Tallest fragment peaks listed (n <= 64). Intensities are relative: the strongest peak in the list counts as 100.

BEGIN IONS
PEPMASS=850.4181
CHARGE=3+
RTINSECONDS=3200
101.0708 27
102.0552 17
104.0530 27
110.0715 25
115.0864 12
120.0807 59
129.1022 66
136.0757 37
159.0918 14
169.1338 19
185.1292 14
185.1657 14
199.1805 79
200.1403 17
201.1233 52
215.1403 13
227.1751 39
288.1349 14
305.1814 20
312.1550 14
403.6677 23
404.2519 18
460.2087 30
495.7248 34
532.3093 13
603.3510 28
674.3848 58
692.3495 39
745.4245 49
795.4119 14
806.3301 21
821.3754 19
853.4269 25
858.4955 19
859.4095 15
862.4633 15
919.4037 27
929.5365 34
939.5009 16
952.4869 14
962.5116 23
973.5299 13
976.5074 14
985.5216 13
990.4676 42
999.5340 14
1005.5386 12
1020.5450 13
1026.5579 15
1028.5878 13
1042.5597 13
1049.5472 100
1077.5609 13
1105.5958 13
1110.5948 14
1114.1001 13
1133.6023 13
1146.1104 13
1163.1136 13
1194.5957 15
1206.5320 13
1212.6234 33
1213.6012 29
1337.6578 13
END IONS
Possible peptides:
1) RC[+71.0371]SGEMALAFSLYPVTMADLFR (35%)
Peak identities:
102.0552,Imm-E
104.0530,Imm-M
120.0807,Imm-F
136.0757,Imm-Y
403.6677,b7++
460.2087,b8++
495.7248,b9++
806.3301,b7
853.4269,y7
919.4037,b8
952.4869,y8
990.4676,b9
1049.5472,y9
1194.5957,y10-H2O
1206.5320,b11-H2O
1212.6234,y10
1337.6578,b12

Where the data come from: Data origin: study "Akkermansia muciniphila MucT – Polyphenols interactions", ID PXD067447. Source species: Akkermansia muciniphila ATCC BAA-835. Sample conditions: strain: MucT (ATCC BAA-835); material: cells; medium: basal medium; treatment: vehicle control; time: 21 h. Enzyme used for proteolysis: trypsin. MS/MS on Orbitrap Exploris 480, fragmentation by HCD.